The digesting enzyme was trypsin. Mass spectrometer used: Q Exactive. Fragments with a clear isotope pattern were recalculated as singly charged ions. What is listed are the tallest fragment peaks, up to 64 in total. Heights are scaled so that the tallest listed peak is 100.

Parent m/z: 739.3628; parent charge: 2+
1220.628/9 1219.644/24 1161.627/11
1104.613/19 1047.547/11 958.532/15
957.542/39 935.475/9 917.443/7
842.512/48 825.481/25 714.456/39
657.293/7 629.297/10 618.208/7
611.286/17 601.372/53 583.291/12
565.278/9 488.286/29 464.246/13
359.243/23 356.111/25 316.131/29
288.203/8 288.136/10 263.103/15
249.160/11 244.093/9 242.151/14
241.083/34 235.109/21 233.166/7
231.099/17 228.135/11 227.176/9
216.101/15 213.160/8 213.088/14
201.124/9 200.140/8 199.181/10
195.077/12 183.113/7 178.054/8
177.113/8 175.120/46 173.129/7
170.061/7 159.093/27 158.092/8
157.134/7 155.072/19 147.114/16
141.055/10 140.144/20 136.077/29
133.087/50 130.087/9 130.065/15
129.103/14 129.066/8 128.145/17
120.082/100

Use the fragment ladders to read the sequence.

From precursor m/z 739.3628 and charge 2+, the neutral mass comes to 1476.711 Da.

y series, C-terminal residue first, counted from water plus a proton (19.018):
y1 175.120: +156.102 = R
y2 288.203: +113.083 = L/I
y3 359.243: +71.040 = A
y4 488.286: +129.043 = E
y5 601.372: +113.086 = L/I
y6 714.456: +113.084 = L/I
y7 842.512: +128.056 = Q
y8 957.542: +115.030 = D
y9 1104.613: +147.071 = F
y10 1219.644: +115.031 = D
Gap from the last y ion to MH+: 258.07 = perhaps E + E

From these steps alone: <gap 258.07>DFDQLLEALR. L stands for leucine or isoleucine, which have the same mass.

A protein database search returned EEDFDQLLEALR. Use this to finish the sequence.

258.07 = EE (calculated 258.085)
Its calculated mass is 1476.710 Da, and the precursor gives 1476.711.

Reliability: 0.99
Labelled peaks:
120.082,imm(F)
158.092,y1-NH3
175.120,y1
199.181,int. LL-CO
216.101,int. DQ-CO
227.176,int. LL
231.099,a2
235.109,int. DF-CO
241.083,b2-H2O
242.151,int. QL
244.093,int. DQ
263.103,int. DF
288.203,y2
356.111,b3-H2O
359.243,y3
488.286,y4
601.372,y5
618.208,b5-H2O
714.456,y6
825.481,y7-NH3
842.512,y7
957.542,y8
1104.613,y9
1219.644,y10